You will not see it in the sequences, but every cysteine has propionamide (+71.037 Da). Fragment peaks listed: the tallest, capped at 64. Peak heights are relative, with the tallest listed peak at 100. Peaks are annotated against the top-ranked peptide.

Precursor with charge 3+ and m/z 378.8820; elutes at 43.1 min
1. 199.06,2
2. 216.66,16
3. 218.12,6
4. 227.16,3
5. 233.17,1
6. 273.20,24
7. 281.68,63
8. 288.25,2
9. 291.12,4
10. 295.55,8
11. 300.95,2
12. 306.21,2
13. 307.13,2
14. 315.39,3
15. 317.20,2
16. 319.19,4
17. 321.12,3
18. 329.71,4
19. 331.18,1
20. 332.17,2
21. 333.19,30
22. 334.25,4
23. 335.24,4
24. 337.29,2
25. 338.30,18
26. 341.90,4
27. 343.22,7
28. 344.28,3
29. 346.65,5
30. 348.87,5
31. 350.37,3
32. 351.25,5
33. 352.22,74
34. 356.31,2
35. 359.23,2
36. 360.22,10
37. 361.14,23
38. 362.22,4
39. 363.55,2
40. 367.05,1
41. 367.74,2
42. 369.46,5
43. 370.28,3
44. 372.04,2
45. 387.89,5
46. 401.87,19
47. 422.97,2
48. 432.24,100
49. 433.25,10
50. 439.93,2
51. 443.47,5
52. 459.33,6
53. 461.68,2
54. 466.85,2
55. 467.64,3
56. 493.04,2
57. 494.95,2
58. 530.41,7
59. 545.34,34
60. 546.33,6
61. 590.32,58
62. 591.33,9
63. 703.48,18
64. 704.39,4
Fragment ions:
- 216.66: y4 2+
- 218.12: y2
- 273.20: y5 2+
- 295.55: b4 2+
- 333.19: y3
- 352.22: b5 2+
- 401.87: b6 2+
- 432.24: y4
- 433.25: y4 isotope
- 459.33: b7 2+
- 545.34: y5
- 546.33: y5 isotope
- 590.32: b4
- 591.33: b4 isotope
- 703.48: b5
- 704.39: b5 isotope
Peptide: KQWFLVDAK
Est. probability: 0.99
Calculated mass: 1133.6233 Da
Intensity explained: 63%
Bond coverage: 4 of 8
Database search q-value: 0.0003
Neutral mass: 1133.624 Da

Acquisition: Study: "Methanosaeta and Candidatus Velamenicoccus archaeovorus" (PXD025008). The sample: run type: fraction series; organism: Methanosaeta and Candidatus Velamenicoccus archaeovorus (enrichment culture); material: cells; medium: methanogenic medium with limonene as carbon source; extract: 10 000 S pellet (10kS cells); fraction: gel slice 10. Protease: trypsin. For these measurements the instrument was LTQ Orbitrap Velos and fragmentation was done by CID. Fragment tolerance: 0.5 m/z.